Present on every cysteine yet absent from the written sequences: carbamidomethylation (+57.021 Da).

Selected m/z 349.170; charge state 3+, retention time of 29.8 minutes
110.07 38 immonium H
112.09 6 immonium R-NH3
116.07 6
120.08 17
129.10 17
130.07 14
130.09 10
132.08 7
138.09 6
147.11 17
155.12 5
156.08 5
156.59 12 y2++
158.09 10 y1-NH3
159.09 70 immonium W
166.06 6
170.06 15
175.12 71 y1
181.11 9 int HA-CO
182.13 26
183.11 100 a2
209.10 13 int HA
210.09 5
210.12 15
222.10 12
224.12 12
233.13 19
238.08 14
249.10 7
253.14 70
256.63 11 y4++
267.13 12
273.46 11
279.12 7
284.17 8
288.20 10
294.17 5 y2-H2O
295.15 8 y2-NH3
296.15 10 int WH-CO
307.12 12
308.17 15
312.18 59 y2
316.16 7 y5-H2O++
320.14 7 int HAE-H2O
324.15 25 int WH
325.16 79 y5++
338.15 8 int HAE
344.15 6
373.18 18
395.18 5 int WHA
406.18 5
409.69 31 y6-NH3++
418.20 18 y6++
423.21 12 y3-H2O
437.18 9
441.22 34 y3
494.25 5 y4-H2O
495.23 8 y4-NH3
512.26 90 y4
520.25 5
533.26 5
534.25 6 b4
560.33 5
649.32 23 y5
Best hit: [Gln->pyro-Glu]-QVWHAEHR (99%)
PTMs: cyclisation to pyroglutamate on the N-terminus | Elemental formula: C47H64N16O12 | Monoisotopic mass: 1044.4890 Da | Explained intensity: 64% | Cleavages seen: 6 of 7 | From protein: Ezrin (EZR, P15311) | Position in protein: 173-180 | Taxon: Homo sapiens

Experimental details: Sample organism: Homo sapiens. The sample: clinical group: histologically normal; time: adult; material: prostate; extract: SDS-PAGE gel protein fractionation; method: gel fractionation, LTQ Orbitrap Elite; fraction: 10. Fragmentation type: HCD.